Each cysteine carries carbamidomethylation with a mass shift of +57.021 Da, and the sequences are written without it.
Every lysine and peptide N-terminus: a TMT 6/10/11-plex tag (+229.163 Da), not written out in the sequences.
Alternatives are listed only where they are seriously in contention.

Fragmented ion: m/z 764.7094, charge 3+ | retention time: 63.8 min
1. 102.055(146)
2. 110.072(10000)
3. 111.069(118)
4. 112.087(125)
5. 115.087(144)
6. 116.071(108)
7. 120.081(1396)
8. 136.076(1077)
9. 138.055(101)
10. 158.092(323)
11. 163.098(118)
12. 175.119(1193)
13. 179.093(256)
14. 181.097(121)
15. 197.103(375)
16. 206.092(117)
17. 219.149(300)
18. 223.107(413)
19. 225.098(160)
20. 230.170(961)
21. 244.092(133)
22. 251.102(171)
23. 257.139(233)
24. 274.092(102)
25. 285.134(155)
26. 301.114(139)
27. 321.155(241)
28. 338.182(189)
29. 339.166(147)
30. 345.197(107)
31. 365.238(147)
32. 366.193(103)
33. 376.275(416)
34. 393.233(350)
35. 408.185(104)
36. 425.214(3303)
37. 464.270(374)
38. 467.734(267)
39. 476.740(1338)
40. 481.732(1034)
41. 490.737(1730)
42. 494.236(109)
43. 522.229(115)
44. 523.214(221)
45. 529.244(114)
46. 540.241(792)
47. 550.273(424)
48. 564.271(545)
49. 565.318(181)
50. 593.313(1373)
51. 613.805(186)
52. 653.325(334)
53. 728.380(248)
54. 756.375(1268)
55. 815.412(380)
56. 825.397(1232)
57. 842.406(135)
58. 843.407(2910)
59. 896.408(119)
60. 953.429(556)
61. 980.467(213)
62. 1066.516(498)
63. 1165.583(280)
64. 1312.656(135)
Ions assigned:
110.072	immonium H
425.214	y3
843.407	b5
490.737	b6²⁺
120.081	immonium F
593.313	b3
756.375	b4
825.397	b5-H2O
175.119	y1
136.076	immonium Y
481.732	b6-H2O²⁺
230.170	whole tag
540.241	y4
953.429	y8
564.271	b7²⁺
1066.516	y9
223.107	internal-YS-CO
815.412	a5
197.103	internal-SH-CO
464.270	b2
393.233	b1
653.325	y5
158.092	y1-NH3
1165.583	y10
728.380	a4
321.155	y2-NH3
257.139	internal-HF-CO
523.214	y4-NH3
980.467	b6
338.182	y2
613.805	b8²⁺
565.318	a3
251.102	internal-YS
225.098	internal-SH
285.134	internal-HF
365.238	a1
102.055	immonium E
301.114	internal-GNE
1312.656	y11
244.092	internal-NE
112.087	immonium R-NH3
896.408	y7
522.229	y4-H2O
408.185	y3-NH3
Suggested sequence: YAEYSHFVLGNELN(+0.98)SYR
Reliability: 99%
Formula: C102[13C]4H151N24[15N]O32 | Mass error: +0.1 ppm | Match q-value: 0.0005 | Protein's organism: Homo sapiens | Precursor neutral mass: 2291.106 Da | Stretches of unproven order: N11-E12

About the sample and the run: The sample was obtained from Homo sapiens. Recorded for this sample: run type: fraction series; material: corneal stroma tissue (surgical lenticule); clinical group: myopia; tmt channels: low myopia (3 pools) and high myopia (3 pools); fraction: fraction 5. Cleaved with trypsin. The fragmentation method was HCD, and the measurements were made on Q Exactive.